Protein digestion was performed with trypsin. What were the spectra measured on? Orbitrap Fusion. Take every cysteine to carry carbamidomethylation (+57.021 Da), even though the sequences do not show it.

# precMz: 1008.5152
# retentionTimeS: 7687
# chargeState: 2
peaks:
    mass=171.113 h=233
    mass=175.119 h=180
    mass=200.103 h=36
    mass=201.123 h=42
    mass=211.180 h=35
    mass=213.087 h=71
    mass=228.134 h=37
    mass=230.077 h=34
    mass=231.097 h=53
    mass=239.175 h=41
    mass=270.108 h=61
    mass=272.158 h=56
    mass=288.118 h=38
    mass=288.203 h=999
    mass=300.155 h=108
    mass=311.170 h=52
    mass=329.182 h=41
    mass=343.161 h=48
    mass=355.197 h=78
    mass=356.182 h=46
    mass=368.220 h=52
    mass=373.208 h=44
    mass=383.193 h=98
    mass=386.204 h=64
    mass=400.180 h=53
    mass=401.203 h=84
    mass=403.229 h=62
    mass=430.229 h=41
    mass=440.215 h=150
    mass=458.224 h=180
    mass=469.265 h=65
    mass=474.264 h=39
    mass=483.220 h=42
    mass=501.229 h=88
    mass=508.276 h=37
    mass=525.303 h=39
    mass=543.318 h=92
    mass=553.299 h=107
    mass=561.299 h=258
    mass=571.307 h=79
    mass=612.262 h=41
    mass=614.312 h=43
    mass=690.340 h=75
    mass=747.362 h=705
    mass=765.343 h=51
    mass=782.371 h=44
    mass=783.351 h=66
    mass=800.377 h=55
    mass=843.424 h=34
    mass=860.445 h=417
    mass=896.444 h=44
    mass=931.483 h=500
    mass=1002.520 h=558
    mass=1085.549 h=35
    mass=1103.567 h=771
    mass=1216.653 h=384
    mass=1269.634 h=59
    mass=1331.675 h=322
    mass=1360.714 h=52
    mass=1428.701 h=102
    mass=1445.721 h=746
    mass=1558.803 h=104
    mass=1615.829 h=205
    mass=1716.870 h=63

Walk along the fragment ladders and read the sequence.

With a charge of 2+, the precursor at m/z 1008.5152 amounts to 2015.016 Da as a neutral molecule.

We read the y series from the C-terminus, starting from water plus a proton (19.018):
y1 175.119: +156.101 = R
y2 288.203: +113.084 = L/I
y3 403.229: +115.026 = D
y4 474.264: +71.035 = A
y5 561.299: +87.035 = S
y6 690.340: +129.041 = E
y7 747.362: +57.022 = G
y8 860.445: +113.083 = L/I
y9 931.483: +71.038 = A
y10 1002.520: +71.037 = A
y11 1103.567: +101.047 = T
y12 1216.653: +113.086 = L/I
y13 1331.675: +115.022 = D
y14 1445.721: +114.046 = N
y15 1558.803: +113.082 = L/I
y16 1615.829: +57.026 = G
y17 1716.870: +101.041 = T
From the last y ion up to MH+: 299.15 = a gap (could be L/I + W, in either order)

Take a proton (1.007) as the start and read the b series from the N-terminus:
b2 171.113: +170.106 = a gap (could be A + V, or G + L/I, in either order)
b3 300.155: +129.042 = E
b4 401.203: +101.048 = T
b5 458.224: +57.021 = G
b6 571.307: +113.083 = L/I
b8 800.377: +229.070 = a gap (could be D + N, in either order)
b 1085.549: +285.172 = an unread stretch

Putting the steps together: (170.106 Da)ETGLNDLTAALGESADLR. This is not a full sequence. Mass does not tell L from I, so L stands for either.

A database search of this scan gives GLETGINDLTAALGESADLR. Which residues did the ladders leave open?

170.106 Da is GL, whose residues add up to 170.106.
Calculated mass 2015.017 Da; observed 2015.016 Da.

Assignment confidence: confident
Identified fragments: 288.203 -> y2, 1103.567 -> y11, 1445.721 -> y14, 747.362 -> y7, 1002.520 -> y10, 931.483 -> y9, 860.445 -> y8, 1216.653 -> y12, 1331.675 -> y13, 561.299 -> y5, 171.113 -> b2, 1615.829 -> y16, 175.119 -> y1, 458.224 -> b5, 440.215 -> b5-H2O, 300.155 -> b3, 553.299 -> b6-H2O, 1558.803 -> y15, 1428.701 -> y14-NH3, 383.193 -> b4-H2O, 401.203 -> b4, 571.307 -> b6, 690.340 -> y6, 213.087 -> int ET-H2O, 783.351 -> b8-NH3, 386.204 -> y3-NH3, 1716.870 -> y17, 403.229 -> y3, 270.108 -> int ETG-H2O, 272.158 -> a3, 800.377 -> b8, 400.180 -> int GIND, 231.097 -> int ET, 343.161 -> int IND, 782.371 -> b8-H2O, 373.208 -> a4, 430.229 -> a5, 474.264 -> y4, 288.118 -> int ETG, 228.134 -> int IN, 1085.549 -> b11, 843.424 -> y8-NH3, 230.077 -> int ND